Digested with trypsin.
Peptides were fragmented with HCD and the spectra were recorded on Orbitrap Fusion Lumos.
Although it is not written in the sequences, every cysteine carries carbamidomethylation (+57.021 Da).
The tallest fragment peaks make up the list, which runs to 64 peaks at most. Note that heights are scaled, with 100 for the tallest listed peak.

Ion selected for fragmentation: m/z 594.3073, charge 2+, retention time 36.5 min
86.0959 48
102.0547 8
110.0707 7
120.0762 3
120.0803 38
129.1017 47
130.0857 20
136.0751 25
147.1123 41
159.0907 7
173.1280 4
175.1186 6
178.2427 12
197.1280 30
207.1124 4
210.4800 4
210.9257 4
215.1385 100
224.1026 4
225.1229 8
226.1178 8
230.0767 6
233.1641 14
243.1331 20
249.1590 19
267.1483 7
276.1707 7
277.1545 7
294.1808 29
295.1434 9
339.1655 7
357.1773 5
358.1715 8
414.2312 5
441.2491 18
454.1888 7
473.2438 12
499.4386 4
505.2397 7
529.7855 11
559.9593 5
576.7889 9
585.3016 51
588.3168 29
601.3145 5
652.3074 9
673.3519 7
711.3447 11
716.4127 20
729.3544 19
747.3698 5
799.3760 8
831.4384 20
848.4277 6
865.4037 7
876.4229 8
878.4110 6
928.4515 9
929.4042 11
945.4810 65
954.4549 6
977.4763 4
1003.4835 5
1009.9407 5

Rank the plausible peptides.
EINDKFFFK
Chance of being right: 99%

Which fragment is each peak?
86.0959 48 immonium L/I
102.0547 8 a1
110.0707 7 ?
120.0762 3 ?
120.0803 38 immonium F
129.1017 47 y1-H2O
130.0857 20 y1-NH3
136.0751 25 ?
147.1123 41 y1
159.0907 7 ?
173.1280 4 ?
175.1186 6 ?
178.2427 12 ?
197.1280 30 ?
207.1124 4 ?
210.4800 4 ?
210.9257 4 ?
215.1385 100 a2
224.1026 4 ?
225.1229 8 b2-H2O
226.1178 8 ?
230.0767 6 internal ND
233.1641 14 ?
243.1331 20 b2
249.1590 19 ?
267.1483 7 internal FF-CO
276.1707 7 y2-H2O
277.1545 7 y2-NH3
294.1808 29 y2
295.1434 9 internal FF
339.1655 7 b3-H2O
357.1773 5 b3
358.1715 8 internal NDK
414.2312 5 ?
441.2491 18 y3
454.1888 7 b4-H2O
473.2438 12 y7(2+)
499.4386 4 ?
505.2397 7 internal NDKF
529.7855 11 y8(2+)
559.9593 5 ?
576.7889 9 ?
585.3016 51 parent-H2O(2+)
588.3168 29 y4
601.3145 5 ?
652.3074 9 ?
673.3519 7 ?
711.3447 11 ?
716.4127 20 y5
729.3544 19 b6-H2O
747.3698 5 b6
799.3760 8 ?
831.4384 20 y6
848.4277 6 ?
865.4037 7 ?
876.4229 8 b7-H2O
878.4110 6 ?
928.4515 9 y7-NH3
929.4042 11 ?
945.4810 65 y7
954.4549 6 ?
977.4763 4 ?
1003.4835 5 ?
1009.9407 5 ?

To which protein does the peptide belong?
Peptidyl-prolyl cis-trans isomerase (CUC04_07045, A0A2G9IHU6), residues 136 to 144; number of other genes with the same peptide: 8.